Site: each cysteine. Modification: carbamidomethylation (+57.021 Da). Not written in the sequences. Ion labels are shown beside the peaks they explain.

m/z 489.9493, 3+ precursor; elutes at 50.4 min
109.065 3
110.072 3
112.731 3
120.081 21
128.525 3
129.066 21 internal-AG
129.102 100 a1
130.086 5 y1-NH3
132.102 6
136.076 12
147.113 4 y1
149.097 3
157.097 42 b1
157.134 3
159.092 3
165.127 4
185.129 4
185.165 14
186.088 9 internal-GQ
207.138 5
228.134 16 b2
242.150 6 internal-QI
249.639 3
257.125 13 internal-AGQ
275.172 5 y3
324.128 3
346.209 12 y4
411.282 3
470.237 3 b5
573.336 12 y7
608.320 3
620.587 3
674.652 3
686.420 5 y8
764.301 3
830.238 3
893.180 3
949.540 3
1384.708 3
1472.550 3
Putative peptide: [+43.0058]-LAGQGAQILGAVAGAK
Match confidence: favoured

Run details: organism=Vibrio anguillarum. Digestion protease: trypsin. Instrument: Q Exactive, HCD.